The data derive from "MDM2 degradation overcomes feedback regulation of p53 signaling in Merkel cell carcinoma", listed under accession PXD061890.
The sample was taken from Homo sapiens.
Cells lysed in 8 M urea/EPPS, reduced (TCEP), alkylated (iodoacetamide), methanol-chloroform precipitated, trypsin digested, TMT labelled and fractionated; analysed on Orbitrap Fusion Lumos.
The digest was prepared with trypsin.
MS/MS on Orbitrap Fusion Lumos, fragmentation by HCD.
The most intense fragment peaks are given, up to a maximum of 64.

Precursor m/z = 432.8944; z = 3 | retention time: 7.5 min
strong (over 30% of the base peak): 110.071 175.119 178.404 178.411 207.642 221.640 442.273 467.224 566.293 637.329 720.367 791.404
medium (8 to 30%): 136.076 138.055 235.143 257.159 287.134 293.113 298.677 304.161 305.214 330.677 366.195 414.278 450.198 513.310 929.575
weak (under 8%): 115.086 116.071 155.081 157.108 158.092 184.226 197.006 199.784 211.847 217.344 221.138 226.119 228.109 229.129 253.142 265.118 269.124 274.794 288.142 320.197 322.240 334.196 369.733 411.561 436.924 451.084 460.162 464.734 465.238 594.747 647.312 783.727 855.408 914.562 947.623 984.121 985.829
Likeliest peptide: [TMTpro]-HAM[Oxidation]AVYER (0.99)
PTMs: a TMTpro tag on the N-terminus and oxidation on M3 | Formula: C50[13C]7H90N14[15N]2O16S | Error: -0.3 ppm | Explained intensity: 59% | Cleavages seen: 7 of 7 | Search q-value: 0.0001 | Source protein: Pre-mRNA-splicing factor SYF1 (XAB2, Q9HCS7) | Taxon: Homo sapiens | Observed mass: 1295.661 Da | Residues whose order the peaks leave open: none
Fragment assignments: immonium H 110.071, immonium Y 136.076, y1-H2O 157.108, y1-NH3 158.092, y1 175.119, b1(2+) 221.640, b2(2+) 257.159, int. YE-CO 265.118, y2-NH3 287.134, int. YE 293.113, y2 304.161, intact tag 305.214, b3(2+) 330.677, b4(2+) 366.195, parent-CH4SO(3+) 411.561, a1 414.278, b1 442.273, y3-NH3 450.198, y3 467.224, b2 513.310, y4 566.293, y5 637.329, y6-CH4SO 720.367, y7-CH4SO 791.404, y7 855.408